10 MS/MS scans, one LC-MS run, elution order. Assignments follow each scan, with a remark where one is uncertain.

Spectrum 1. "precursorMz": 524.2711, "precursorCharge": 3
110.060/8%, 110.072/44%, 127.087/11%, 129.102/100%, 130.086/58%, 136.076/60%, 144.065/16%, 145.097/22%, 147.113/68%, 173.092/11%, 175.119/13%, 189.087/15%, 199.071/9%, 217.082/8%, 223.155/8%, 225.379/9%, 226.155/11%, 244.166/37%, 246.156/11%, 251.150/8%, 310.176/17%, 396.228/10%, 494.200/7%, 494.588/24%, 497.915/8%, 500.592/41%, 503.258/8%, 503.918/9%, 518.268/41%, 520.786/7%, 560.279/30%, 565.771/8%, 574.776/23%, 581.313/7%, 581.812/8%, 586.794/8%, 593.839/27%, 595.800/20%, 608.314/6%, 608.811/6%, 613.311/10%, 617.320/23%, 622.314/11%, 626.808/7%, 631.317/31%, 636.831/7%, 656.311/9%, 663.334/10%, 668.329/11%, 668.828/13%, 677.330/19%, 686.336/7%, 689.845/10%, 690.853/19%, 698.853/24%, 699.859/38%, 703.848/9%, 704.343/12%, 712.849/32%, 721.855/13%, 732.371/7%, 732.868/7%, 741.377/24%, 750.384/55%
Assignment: ATD[Dehydrated]DHNKRVELYK, 45%; ATDD[Dehydrated]HNKRVELYK, 45%
The site of the modification is ambiguous.
Peaks accounted for for the first candidate: y1 = 147.11, y2 = 310.18, y9(2+) = 593.84, y11(2+) = 699.86, y12(2+) = 750.38, y12(3+) = 500.59, b2 = 173.09, b10(2+) = 574.78, b11(2+) = 631.32, b12(2+) = 712.85, y1-H2O = 129.10, y1-NH3 = 130.09, y11-H2O(2+) = 690.85, y12-H2O(2+) = 741.38, b10-H2O(2+) = 565.77, b11-H2O(2+) = 622.31, b12-H2O(2+) = 703.85, b12-NH3(2+) = 704.34, a2 = 145.10, precursor-H2O(3+) = 518.27, internal TD[Dehydrated] = 199.07, immonium H = 110.07, immonium Y = 136.08

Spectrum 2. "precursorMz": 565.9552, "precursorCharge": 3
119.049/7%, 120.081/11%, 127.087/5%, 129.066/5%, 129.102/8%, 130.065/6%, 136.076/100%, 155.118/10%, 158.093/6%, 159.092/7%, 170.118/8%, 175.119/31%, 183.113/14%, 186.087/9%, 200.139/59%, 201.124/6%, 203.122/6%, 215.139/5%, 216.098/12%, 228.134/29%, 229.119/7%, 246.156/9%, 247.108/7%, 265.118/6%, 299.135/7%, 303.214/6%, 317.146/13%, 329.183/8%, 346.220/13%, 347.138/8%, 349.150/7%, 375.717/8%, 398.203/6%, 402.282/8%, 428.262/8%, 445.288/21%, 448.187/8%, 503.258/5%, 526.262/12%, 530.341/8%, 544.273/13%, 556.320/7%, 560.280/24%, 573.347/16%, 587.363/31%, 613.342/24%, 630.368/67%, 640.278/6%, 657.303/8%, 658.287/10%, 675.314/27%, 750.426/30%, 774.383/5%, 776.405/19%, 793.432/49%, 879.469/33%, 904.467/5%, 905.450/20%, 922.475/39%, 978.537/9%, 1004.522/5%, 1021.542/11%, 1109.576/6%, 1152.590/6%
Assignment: NLTSQMVEYGQVK[Carbamyl]R, 90%
Precursor mass error: +1.6 ppm
Peaks accounted for: y1 = 175.12, y2 = 346.22, y3 = 445.29, y4 = 573.35, y5 = 630.37, y6 = 793.43, y7 = 922.48, y8 = 1021.54, y9 = 1152.59, b2 = 228.13, b3 = 329.18, b5 = 544.27, b6 = 675.31, b7 = 774.38, y1-NH3 = 158.09, y3-NH3 = 428.26, y4-NH3 = 556.32, y5-NH3 = 613.34, y6-NH3 = 776.41, y7-H2O = 904.47, y7-NH3 = 905.45, y8-NH3 = 1004.52, b4-H2O = 398.20, b5-H2O = 526.26, b6-H2O = 657.30, b6-NH3 = 658.29, a2 = 200.14, precursor-NH3(3+) = 560.28, internal GQ = 186.09, internal VE-CO = 201.12, internal LT = 215.14, internal SQ = 216.10, internal VE = 229.12, internal TSQ-H2O = 299.14, internal TSQ = 317.15, internal SQM = 347.14, internal YGQ = 349.15, internal TSQM = 448.19, immonium Y = 136.08

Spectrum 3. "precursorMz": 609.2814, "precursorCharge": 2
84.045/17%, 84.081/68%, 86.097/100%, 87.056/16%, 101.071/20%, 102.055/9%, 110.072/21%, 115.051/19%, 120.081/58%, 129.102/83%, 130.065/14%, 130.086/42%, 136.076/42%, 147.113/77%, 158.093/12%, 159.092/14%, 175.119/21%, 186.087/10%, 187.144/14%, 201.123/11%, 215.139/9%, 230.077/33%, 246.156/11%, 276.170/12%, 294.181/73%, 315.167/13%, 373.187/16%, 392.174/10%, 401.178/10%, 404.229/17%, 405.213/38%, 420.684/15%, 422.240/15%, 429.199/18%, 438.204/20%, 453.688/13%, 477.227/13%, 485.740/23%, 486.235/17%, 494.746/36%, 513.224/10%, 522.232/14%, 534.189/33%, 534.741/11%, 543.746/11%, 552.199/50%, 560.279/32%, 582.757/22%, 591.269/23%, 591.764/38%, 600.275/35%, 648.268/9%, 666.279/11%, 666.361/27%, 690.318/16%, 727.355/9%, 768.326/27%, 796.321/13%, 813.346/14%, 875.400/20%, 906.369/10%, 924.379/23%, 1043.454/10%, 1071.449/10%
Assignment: no reliable match

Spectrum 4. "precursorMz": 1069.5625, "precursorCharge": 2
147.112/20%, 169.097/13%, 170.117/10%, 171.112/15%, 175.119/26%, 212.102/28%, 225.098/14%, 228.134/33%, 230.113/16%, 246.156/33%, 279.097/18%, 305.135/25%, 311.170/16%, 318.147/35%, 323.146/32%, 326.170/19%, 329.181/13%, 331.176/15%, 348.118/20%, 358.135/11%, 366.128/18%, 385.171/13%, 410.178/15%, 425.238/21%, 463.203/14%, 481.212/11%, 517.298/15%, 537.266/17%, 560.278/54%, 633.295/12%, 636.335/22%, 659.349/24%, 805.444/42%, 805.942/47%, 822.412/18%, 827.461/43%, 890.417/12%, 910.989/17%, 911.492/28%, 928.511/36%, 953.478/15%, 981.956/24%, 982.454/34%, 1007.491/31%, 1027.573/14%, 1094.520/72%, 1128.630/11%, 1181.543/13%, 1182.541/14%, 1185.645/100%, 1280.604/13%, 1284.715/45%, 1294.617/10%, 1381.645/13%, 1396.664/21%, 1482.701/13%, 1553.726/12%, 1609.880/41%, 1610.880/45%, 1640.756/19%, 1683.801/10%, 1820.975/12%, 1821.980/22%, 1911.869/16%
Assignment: GLM[Oxidation]PNPK[Succinyl]VGTVTPNVAEAVK, 90%
Precursor mass error: +0.7 ppm
Peaks accounted for: y1 = 147.11, y5 = 517.30, y8 = 827.46, y9 = 928.51, y10 = 1027.57, y11 = 1128.63, y12 = 1185.65, y13 = 1284.72, y15 = 1609.88, y15(2+) = 805.44, y17 = 1820.98, y17(2+) = 910.99, b2 = 171.11, b3 = 318.15, b8 = 953.48, y9-NH3 = 911.49, b10-NH3 = 1094.52, internal PNV = 311.17, internal PK[Succinyl]V = 425.24, internal PNPK[Succinyl] = 537.27, internal PNPK[Succinyl]V = 636.34, y15(2+) iso1 = 805.94, y15 iso1 = 1610.88, y17 iso1 = 1821.98

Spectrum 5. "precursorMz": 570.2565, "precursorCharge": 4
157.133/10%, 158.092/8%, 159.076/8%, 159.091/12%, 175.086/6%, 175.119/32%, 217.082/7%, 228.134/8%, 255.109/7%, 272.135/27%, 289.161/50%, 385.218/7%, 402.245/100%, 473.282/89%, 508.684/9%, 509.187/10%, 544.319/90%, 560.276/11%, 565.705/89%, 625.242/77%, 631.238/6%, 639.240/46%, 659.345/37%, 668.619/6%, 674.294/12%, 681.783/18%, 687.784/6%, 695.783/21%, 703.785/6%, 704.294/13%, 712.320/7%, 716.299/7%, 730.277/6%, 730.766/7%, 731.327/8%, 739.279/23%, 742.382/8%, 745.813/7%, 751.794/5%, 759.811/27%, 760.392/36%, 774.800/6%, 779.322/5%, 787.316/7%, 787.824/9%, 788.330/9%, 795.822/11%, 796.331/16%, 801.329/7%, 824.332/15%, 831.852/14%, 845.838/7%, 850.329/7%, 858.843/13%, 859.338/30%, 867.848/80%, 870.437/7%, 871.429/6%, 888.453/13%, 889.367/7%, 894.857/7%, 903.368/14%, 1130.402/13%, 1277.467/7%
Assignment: SGLNAENYENFIQTDAAINR plus a calcium ion in place of two protons (+37.947 Da), site not determined, 90%
Peaks accounted for: y1 = 175.12, y2 = 289.16, y3 = 402.25, y4 = 473.28, y5 = 544.32, y6 = 659.35, y7 = 760.39, y8 = 888.45, b10 = 1130.40, b11 = 1277.47, y1-NH3 = 158.09, y2-NH3 = 272.14, y3-NH3 = 385.22, y7-H2O = 742.38, y8-H2O = 870.44, y8-NH3 = 871.43, internal TD = 217.08, internal LN = 228.13

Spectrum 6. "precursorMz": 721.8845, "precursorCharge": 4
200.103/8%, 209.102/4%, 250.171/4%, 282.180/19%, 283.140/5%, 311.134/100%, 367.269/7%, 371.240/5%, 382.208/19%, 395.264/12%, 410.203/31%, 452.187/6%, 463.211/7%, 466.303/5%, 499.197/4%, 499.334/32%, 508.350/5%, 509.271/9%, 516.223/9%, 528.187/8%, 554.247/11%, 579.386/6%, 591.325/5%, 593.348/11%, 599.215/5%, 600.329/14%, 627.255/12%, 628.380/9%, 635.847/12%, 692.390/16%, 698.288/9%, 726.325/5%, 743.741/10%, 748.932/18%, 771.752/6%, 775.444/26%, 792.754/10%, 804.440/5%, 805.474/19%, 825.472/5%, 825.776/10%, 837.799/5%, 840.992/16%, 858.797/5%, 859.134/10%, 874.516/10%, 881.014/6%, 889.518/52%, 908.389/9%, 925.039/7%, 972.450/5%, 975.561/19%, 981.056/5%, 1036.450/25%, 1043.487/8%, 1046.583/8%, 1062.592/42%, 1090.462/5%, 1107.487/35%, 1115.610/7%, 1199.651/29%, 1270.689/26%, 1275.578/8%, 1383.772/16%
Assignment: QAQVVMHDQ[Ammonia-loss]APALIIAHSTVYEPVRK, 15%; QAQ[Ammonia-loss]VVMHDQAPALIIAHSTVYEPVRK, 15%
The site of the modification is ambiguous.
Peaks accounted for for the first candidate: y4 = 499.33, y4(2+) = 250.17, y5 = 628.38, b2 = 200.10, y23-NH3(2+) = 1270.69, b3-NH3 = 311.13, b4-NH3 = 410.20, b5-NH3 = 509.27, internal PAL = 282.18, internal PALI = 395.26, internal PALII = 508.35, internal PALIIA = 579.39

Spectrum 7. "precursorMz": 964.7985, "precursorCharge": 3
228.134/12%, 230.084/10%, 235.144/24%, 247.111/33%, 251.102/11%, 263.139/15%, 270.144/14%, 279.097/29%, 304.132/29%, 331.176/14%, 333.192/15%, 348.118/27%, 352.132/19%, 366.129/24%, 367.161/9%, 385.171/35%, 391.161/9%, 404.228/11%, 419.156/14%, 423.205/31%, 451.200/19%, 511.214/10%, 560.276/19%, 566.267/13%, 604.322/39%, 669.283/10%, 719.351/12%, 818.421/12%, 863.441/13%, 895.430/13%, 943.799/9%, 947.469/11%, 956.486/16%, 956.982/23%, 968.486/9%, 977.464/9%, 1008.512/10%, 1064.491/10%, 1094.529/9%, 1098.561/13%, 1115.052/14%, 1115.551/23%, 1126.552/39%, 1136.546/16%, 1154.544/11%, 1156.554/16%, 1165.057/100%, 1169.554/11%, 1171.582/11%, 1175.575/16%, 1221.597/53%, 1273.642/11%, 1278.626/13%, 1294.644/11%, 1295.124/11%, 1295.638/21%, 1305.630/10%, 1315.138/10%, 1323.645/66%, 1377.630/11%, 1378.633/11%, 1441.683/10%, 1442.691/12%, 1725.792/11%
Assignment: VM[Oxidation]GFIGGTSDRPAPISDK[Succinyl]EVDAIMNR, 90%
Precursor mass error: -2.0 ppm
Peaks accounted for: y5 = 604.32, y6 = 719.35, y7 = 818.42, y8 = 947.47, y9 = 1175.58, y11 = 1377.63, y16(2+) = 956.49, y20(2+) = 1136.55, y21(2+) = 1165.06, y22(2+) = 1221.60, y23(2+) = 1295.12, y24(2+) = 1323.65, b2 = 247.11, b3 = 304.13, b4 = 451.20, b13 = 1305.63, y21-NH3(2+) = 1156.55, y24-NH3(2+) = 1315.14, a4 = 423.21, internal IGG = 228.13, internal M[Oxidation]GF = 352.13, y16(2+) iso1 = 956.98, y11 iso1 = 1378.63

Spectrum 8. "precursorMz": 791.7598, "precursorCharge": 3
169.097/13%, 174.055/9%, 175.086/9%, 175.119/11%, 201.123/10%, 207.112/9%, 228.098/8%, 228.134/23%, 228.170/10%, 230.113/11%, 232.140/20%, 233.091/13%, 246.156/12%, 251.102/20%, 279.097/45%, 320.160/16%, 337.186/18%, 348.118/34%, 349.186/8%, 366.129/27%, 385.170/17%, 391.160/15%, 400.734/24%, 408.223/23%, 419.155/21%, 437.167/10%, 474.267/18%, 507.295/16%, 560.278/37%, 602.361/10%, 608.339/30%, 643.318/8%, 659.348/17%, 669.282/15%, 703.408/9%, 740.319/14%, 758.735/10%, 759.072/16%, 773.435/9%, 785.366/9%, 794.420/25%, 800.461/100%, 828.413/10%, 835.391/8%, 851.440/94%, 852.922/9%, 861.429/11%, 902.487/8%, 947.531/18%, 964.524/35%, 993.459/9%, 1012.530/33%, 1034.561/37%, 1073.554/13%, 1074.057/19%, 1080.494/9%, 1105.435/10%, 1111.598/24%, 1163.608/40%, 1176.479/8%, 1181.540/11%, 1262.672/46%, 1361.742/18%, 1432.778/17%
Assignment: no reliable match

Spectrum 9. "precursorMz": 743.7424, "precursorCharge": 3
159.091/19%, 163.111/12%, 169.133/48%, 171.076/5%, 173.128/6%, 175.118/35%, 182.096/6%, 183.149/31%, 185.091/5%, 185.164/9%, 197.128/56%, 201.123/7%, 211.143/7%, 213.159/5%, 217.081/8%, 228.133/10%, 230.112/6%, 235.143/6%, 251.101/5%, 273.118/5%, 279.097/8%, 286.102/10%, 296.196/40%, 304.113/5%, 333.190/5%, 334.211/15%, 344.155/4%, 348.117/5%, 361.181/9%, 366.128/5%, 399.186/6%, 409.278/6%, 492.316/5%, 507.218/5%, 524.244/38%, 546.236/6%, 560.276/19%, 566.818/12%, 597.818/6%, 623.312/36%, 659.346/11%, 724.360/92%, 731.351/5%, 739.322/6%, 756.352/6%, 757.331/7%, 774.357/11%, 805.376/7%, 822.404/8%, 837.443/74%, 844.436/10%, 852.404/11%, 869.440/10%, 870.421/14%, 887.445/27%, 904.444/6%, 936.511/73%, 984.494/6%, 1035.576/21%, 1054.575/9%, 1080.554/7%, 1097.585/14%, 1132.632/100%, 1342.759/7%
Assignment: TDSIEK[Carbamyl]GLPIPVVITVYADR, 85%
Precursor mass error: +0.1 ppm
Peaks accounted for: y1 = 175.12, y3 = 361.18, y4 = 524.24, y5 = 623.31, y6 = 724.36, y7 = 837.44, y8 = 936.51, y9 = 1035.58, y10 = 1132.63, y10(2+) = 566.82, y12 = 1342.76, b2 = 217.08, b3 = 304.11, b5 = 546.24, b7 = 774.36, b8 = 887.45, b9 = 984.49, b10 = 1097.59, b11(2+) = 597.82, y2-NH3 = 273.12, y3-NH3 = 344.16, y4-NH3 = 507.22, b3-H2O = 286.10, b4-H2O = 399.19, b7-H2O = 756.35, b7-NH3 = 757.33, b8-H2O = 869.44, b8-NH3 = 870.42, b10-NH3 = 1080.55, internal PV-CO = 169.13, internal SI-CO = 173.13, internal LP-CO = 183.15, internal VI-CO = 185.16, internal PV = 197.13, internal SI = 201.12, internal LP = 211.14, internal VI = 213.16, internal PVV = 296.20, internal IPVV = 409.28

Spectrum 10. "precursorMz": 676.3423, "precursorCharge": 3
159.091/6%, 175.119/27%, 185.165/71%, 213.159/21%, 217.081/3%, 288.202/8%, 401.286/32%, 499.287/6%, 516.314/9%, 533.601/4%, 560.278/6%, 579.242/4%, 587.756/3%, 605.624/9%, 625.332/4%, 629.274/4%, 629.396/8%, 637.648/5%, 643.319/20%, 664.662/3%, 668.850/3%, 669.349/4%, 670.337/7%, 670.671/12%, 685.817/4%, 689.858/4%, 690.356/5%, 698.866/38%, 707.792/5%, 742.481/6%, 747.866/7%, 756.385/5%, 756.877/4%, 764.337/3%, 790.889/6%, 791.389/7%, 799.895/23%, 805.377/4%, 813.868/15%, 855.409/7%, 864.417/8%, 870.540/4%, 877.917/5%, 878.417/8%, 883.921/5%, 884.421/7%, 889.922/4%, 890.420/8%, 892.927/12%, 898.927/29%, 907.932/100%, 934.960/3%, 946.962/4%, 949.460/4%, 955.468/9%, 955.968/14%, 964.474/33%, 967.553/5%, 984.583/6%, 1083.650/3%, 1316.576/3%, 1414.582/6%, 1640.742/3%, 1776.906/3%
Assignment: unidentified

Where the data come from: Protein cleavage by trypsin. Spectra were recorded on Q Exactive HF using HCD fragmentation.